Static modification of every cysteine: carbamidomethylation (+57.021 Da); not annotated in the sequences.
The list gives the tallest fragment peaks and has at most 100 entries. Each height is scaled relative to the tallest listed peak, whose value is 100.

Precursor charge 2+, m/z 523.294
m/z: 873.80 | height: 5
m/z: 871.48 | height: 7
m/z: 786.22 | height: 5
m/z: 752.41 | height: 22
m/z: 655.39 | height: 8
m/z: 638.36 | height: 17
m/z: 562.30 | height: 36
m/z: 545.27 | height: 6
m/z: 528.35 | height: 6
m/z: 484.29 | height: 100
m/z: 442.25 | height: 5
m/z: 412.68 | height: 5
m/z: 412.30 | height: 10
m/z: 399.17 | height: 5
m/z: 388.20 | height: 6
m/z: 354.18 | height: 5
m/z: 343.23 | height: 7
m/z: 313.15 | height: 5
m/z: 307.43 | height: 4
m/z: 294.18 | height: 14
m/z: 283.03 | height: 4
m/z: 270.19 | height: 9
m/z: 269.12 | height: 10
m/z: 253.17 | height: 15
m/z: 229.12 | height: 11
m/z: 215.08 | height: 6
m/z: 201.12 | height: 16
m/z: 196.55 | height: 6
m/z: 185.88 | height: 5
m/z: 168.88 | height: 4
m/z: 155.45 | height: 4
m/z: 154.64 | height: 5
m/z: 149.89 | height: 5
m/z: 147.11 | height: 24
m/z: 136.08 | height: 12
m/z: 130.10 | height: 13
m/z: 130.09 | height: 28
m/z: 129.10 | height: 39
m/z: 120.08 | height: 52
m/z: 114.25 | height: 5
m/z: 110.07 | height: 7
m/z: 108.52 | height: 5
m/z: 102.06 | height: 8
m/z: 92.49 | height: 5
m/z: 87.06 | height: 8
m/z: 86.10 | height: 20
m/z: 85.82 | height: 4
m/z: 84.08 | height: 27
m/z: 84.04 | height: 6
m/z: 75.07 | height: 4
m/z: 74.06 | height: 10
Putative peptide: LRVDPGNFK (0.99)
PTMs: none
Chemical formula: C47H76N14O13
Monoisotopic mass: 1044.5716 Da
Share of listed intensity explained: 65%
Bonds covered: 5 of 8
Measured neutral mass: 1044.573 Da
Residues whose order the peaks leave open: L1-R2, V3-D4, P5-G6
Assigned peaks:
484.29  b4
120.08  F immonium
129.10  y1-H2O
562.30  y5
130.09  y1-NH3
84.08  K-NH3 immonium
147.11  y1
752.41  b7
86.10  L/I immonium
638.36  b6
253.17  b2-NH3
294.18  y2
269.12  int(PGN)
270.19  b2
87.06  N immonium
545.27  y5-NH3

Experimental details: The sample comes from Sparus aurata. Conditions of this sample: material: liver; trial: hypoxia; time: 48 h. Peptides were generated by digestion with trypsin. Instrument used: Q Exactive.